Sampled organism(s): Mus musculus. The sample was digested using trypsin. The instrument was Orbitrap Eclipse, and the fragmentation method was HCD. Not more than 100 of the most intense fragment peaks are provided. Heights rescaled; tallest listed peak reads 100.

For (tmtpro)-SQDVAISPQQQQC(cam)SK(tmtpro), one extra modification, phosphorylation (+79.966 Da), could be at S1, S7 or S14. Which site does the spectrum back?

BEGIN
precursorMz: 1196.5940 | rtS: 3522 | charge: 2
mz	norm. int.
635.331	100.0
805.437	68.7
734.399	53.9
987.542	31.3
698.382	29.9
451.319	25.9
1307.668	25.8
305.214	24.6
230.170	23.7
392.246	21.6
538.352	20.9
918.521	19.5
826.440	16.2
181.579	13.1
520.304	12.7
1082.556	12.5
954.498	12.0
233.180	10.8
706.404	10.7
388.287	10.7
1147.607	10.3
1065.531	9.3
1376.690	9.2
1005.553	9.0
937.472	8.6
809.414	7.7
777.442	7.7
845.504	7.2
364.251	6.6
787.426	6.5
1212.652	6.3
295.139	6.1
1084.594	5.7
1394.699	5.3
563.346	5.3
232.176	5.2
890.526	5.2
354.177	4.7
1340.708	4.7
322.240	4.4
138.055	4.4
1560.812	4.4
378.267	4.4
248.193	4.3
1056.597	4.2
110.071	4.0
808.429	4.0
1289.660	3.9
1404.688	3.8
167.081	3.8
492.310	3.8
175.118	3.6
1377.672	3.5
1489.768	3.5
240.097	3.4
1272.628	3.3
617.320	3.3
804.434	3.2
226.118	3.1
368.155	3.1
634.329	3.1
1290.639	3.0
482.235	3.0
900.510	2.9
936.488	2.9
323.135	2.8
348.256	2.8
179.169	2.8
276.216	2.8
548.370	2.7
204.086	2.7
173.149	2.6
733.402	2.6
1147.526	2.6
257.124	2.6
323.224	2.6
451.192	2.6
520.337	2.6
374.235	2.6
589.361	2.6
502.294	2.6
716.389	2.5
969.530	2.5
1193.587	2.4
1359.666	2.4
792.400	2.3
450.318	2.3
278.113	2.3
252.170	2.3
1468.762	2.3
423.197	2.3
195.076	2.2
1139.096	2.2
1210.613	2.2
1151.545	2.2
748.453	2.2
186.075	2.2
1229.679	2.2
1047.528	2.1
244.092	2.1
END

It sits on S7: (tmtpro)-SQDVAIS(ph)PQQQQC(cam)SK(tmtpro). b3 at 635.331, b4 at 734.399 and b5 at 805.437 will fit S7 but will not fit S1. S7 fits y2 at 538.352, y3 at 698.382 and y8 at 1307.668; the alternative, S14, fails to.

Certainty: very strong
Marked peaks: 226.12 [int. PQ], 244.09 [int. QD], 257.12 [int. QQ], 305.21 [intact tag], 354.18 [int. PQQ], 364.25 [a1], 392.25 [b1], 451.19 [int. VAIS(ph)], 451.32 [y1], 482.24 [int. PQQQ], 492.31 [a2], 502.29 [b2-H2O], 520.30 [b2], 520.34 [y2-H2O], 538.35 [y2], 617.32 [b3-H2O], 635.33 [b3], 698.38 [y3], 706.40 [a4], 716.39 [b4-H2O], 734.40 [b4], 777.44 [a5], 787.43 [b5-H2O], 805.44 [b5], 808.43 [y4-H2O], 809.41 [y4-NH3], 826.44 [y4], 890.53 [a6], 900.51 [b6-H2O], 918.52 [b6], 936.49 [y5-H2O], 937.47 [y5-NH3], 954.50 [y5], 987.54 [b7-H3PO4], 1065.53 [y6-NH3], 1082.56 [y6], 1084.59 [b8-H3PO4], 1147.61 [precursor-H3PO4²⁺], 1193.59 [y7-NH3], 1210.61 [y7], 1212.65 [b9-H3PO4], 1289.66 [y8-H2O], 1290.64 [y8-NH3], 1307.67 [y8], 1340.71 [b10-H3PO4], 1376.69 [y9-H3PO4], 1468.76 [b11-H3PO4], 1489.77 [y10-H3PO4], 1560.81 [y11-H3PO4]